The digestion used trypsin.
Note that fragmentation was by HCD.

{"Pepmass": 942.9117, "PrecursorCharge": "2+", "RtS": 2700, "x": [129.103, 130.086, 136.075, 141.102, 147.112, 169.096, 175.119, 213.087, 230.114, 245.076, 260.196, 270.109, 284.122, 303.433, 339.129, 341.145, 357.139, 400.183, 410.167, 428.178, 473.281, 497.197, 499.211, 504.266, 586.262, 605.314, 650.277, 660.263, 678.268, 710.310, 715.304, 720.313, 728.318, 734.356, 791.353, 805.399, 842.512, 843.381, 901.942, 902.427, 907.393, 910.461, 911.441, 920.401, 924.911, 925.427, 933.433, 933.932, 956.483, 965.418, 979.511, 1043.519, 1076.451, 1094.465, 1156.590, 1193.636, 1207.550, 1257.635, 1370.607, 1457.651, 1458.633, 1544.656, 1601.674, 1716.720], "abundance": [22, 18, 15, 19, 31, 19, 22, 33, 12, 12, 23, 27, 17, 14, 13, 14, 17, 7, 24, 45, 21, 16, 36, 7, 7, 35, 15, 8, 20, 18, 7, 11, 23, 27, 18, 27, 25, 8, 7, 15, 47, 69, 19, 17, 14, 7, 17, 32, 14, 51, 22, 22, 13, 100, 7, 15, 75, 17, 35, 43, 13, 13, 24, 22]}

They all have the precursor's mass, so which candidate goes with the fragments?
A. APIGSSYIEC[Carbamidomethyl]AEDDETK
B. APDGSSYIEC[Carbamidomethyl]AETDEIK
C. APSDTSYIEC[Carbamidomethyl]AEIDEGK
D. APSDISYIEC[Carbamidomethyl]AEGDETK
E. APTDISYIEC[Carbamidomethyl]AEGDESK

The peptide is APDGSSYIEC[Carbamidomethyl]AETDEIK (B).

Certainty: confident, 99%
Identified fragments:
y1	147.11
y2	260.20
y4	504.27
y5	605.31
y6	734.36
y7	805.40
y8	965.42
y9	1094.47
y10	1207.55
y11	1370.61
y12	1457.65
y13	1544.66
y14	1601.67
y15	1716.72
y16++	907.39
b2	169.10
b3	284.12
b4	341.15
b5	428.18
b7	678.27
b8	791.35
b9	920.40
y1-H2O	129.10
y1-NH3	130.09
y9-H2O	1076.45
y12-H2O++	720.31
b5-H2O	410.17
b6-H2O	497.20
b7-H2O	660.26
a2	141.10
a5	400.18
a7	650.28
int. PD	213.09
int. DE	245.08
int. PDG	270.11
int. PDGS	357.14
immonium Y	136.08